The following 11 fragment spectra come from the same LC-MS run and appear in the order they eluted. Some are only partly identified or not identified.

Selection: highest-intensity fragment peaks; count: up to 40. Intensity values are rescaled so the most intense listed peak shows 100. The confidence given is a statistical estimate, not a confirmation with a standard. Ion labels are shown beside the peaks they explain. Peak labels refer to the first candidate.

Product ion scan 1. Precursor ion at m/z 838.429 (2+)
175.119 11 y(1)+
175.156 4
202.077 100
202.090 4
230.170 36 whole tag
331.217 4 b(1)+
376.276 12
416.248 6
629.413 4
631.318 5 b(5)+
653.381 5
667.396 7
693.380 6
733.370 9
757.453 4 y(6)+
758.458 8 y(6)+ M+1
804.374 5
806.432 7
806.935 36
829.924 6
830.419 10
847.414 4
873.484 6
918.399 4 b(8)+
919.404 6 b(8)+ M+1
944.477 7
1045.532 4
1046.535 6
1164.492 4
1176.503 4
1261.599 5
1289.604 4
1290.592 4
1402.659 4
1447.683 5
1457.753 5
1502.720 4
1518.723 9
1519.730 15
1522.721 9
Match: [TMT6plex]-TGAGDGDDEQIIVR selected as M+1
Est. probability: 65%

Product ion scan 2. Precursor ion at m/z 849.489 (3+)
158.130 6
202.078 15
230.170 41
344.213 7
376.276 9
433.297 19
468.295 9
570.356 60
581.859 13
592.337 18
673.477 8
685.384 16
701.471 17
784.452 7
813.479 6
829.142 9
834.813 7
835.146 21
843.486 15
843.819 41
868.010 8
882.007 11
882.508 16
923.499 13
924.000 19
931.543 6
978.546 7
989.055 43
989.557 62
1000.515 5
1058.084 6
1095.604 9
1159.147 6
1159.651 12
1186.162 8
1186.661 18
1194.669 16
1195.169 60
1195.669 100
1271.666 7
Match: unknown

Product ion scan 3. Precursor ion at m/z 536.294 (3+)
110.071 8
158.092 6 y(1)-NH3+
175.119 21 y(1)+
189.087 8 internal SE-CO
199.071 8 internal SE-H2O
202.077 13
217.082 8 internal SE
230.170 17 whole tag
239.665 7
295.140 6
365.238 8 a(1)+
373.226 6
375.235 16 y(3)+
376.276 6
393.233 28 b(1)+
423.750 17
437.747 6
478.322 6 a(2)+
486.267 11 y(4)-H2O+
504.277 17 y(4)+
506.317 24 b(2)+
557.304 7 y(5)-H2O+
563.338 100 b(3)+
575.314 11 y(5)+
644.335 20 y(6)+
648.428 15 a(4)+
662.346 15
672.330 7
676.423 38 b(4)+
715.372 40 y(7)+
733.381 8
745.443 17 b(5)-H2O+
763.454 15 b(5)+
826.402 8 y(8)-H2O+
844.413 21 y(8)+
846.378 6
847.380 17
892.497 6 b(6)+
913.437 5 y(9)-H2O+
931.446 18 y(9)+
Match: [TMT6plex]-YLGLSEAS[Dehydrated]AESIR
Est. probability: 80%
Other contenders: [TMT6plex]-YLGLSE[Dehydrated]ASAESIR, probability 5%

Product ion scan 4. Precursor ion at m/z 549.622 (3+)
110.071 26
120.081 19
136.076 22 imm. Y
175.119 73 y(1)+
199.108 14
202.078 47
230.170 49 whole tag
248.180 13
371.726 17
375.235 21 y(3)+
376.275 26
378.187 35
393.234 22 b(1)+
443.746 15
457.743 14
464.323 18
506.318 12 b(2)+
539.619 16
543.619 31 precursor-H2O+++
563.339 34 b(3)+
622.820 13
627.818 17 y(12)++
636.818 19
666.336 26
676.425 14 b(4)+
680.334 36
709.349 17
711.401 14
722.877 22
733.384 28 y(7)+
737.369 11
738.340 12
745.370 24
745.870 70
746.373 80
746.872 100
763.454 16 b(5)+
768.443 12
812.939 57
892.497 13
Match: [TMT6plex]-YLGLSEASAESIR with a sodium ion in place of a proton (+21.982 Da); the site is not settled
Est. probability: 60%
Other contenders: [TMT6plex]-YIGLSEASAESLR + a sodium ion in place of a proton (+21.982 Da) (site open), probability 25%

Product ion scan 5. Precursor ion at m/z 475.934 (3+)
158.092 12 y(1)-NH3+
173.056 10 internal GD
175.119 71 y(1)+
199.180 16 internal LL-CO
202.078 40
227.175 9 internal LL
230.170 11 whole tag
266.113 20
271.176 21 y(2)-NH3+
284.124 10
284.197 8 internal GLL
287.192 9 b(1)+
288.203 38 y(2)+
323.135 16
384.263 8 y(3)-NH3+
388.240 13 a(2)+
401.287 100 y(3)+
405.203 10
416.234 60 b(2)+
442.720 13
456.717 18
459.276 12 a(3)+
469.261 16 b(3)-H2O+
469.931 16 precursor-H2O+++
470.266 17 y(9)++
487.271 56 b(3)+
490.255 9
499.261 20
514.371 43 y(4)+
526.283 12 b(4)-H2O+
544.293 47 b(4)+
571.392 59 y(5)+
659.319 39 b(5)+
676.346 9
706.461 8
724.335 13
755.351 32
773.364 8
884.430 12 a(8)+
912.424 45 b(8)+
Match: [TMT6plex]-GEAGDN[Ammonia-loss]VGLLLR
Est. probability: 50%

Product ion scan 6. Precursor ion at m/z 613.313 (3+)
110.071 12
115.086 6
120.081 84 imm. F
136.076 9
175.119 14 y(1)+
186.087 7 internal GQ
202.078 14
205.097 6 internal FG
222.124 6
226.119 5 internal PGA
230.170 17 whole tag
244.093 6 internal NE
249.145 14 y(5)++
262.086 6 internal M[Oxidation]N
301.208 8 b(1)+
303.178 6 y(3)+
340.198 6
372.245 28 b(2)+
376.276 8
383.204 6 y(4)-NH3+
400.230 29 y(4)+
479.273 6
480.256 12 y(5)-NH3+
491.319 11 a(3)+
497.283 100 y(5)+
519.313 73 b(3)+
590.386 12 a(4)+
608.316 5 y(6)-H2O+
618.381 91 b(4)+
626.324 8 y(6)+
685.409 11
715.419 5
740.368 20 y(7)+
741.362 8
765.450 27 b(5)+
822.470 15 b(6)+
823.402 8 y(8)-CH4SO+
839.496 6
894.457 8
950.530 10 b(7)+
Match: [TMT6plex]-AAFVFGQM[Oxidation]NEPPGAR selected as M+1
Est. probability: 99%

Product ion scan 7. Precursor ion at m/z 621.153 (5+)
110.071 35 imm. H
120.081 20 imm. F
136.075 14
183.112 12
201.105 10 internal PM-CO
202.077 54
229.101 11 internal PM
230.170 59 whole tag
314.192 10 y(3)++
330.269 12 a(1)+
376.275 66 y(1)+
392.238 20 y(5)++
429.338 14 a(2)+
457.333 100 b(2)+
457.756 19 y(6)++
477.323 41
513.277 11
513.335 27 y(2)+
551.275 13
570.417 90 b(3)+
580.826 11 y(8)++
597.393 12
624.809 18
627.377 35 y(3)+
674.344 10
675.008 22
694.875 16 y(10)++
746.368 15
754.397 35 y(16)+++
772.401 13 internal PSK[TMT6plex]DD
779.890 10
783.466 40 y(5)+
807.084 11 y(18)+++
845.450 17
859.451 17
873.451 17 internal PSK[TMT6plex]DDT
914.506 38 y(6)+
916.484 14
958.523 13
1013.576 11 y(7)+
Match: K[TMT6plex]VILSAPSK[TMT6plex]DDTPMFVMGVNHK[TMT6plex]
Est. probability: 90%
Other contenders: [TMT6plex]-KVILSAPSK[TMT6plex]DDTPMFVMGVNHK[TMT6plex], probability 5%

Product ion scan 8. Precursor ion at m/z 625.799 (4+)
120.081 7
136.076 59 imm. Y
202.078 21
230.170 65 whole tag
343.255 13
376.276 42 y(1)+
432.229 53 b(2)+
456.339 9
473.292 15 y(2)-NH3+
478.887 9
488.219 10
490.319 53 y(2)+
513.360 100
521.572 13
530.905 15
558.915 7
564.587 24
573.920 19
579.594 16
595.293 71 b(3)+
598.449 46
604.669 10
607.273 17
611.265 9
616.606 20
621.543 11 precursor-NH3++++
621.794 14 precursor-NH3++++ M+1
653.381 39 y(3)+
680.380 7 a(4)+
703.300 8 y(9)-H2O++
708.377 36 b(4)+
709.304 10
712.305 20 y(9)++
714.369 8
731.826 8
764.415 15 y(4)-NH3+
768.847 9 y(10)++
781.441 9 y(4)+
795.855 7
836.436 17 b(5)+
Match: [TMT6plex]-SDYLQQLSMEQEQYNK[TMT6plex] plus a calcium ion in place of two protons (+37.947 Da), site not determined
Est. probability: 90%

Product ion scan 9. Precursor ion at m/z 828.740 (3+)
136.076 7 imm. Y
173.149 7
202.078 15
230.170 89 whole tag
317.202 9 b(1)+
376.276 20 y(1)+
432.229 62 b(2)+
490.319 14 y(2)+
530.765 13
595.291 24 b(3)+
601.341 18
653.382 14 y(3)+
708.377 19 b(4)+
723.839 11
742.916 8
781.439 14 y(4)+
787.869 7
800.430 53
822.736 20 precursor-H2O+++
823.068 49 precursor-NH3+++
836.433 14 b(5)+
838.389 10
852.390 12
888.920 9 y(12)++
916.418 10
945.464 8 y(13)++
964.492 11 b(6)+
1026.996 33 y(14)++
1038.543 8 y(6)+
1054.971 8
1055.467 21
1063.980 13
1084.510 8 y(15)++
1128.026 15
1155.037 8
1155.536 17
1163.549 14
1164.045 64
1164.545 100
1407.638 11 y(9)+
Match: [TMT6plex]-SDYLQQLSMEQEQYNK[TMT6plex] plus a sodium ion in place of a proton (+21.982 Da), site not determined
Est. probability: 90%

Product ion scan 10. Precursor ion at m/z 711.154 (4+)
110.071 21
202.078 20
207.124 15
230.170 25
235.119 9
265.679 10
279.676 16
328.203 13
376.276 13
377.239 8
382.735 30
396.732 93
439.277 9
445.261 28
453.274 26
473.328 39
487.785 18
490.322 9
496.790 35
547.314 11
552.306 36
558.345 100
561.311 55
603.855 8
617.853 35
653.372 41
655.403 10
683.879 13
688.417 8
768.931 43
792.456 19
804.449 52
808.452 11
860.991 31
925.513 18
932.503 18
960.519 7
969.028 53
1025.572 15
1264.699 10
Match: unidentified

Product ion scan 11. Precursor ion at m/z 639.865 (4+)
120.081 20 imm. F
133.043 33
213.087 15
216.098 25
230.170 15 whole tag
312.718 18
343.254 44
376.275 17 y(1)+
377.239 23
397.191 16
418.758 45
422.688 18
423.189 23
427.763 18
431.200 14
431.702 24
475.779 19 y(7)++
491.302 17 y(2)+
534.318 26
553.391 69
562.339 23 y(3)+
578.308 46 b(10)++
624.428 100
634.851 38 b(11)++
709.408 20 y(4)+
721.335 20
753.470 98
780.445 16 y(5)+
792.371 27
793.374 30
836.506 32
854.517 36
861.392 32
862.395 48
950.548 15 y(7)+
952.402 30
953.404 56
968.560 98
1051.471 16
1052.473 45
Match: [TMT6plex]-YGGHGIVGGQIPLGAGIAFADK[TMT6plex]
Est. probability: 90%

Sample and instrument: Sample: Chryseobacterium sp. P567. Conditions of this sample: strain: WX1; material: cells; time: 24 h; medium: doxycycline degradation medium. Digested with trypsin. Instrument: Orbitrap Exploris 480; fragmentation: HCD.